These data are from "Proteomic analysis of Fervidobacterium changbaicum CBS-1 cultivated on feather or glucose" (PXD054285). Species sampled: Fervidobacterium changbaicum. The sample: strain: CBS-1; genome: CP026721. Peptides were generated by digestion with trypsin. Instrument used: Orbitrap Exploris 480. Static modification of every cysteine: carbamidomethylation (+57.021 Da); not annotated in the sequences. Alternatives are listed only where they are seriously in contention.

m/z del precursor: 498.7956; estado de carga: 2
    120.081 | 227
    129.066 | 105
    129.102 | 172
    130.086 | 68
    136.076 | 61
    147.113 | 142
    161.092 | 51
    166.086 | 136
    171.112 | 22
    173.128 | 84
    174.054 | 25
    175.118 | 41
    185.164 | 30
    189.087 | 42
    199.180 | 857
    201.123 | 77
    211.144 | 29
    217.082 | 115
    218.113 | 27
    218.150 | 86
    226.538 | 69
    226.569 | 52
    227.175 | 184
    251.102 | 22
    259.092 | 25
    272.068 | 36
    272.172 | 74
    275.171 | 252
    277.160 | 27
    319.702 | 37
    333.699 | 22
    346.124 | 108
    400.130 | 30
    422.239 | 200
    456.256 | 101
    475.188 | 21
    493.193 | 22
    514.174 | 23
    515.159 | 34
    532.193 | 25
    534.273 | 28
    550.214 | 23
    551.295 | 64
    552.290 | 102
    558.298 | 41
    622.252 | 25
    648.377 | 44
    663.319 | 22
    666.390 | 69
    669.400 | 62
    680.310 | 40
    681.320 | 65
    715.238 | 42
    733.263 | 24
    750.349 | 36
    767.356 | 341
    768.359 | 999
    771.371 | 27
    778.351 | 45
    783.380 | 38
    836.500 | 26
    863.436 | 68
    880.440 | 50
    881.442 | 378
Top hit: NKVNPLIGAA - medium, 65%
Explained peaks: 456.256 b4, 666.390 b6, 161.092 y2, 648.377 b6-H2O, 218.113 y3, 277.160 b5++, 836.500 b8, 333.699 b6++